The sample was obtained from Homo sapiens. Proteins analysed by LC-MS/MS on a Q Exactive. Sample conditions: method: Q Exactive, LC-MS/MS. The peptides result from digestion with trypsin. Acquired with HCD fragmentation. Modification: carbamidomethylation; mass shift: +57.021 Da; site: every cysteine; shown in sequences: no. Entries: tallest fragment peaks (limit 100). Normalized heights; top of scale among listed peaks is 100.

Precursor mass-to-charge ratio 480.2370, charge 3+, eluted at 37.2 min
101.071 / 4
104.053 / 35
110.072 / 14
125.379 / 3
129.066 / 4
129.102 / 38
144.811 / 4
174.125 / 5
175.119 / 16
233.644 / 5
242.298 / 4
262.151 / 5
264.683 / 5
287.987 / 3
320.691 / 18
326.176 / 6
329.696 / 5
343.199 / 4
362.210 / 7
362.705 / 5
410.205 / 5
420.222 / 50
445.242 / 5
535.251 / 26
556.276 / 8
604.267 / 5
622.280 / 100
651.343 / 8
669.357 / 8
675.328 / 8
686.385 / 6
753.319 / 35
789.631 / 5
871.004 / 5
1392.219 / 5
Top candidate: QSKTQLMSDGTSR
Certainty: secure
Mods: none
Theoretical neutral mass: 1437.6882 Da
Precursor mass error: +0.7 ppm
Explained intensity: 66%
Backbone bonds with an ion: 7 of 12
Protein: Alcohol dehydrogenase 6 (ADH6, P28332)
Precursor neutral mass: 1437.689 Da
Stretches of unproven order: Q1-T4, Q5-L6, G10-T11
Identified fragments:
ion	m/z
y1	175.119
y2	262.151
y4	420.222
y5	535.251
y6	622.280
y7	753.319
b4	445.242
b6	686.385
y6-H2O	604.267
b5-NH3	556.276
b6-NH3	669.357
a1	101.071
int(TQL)	343.199
M immonium	104.053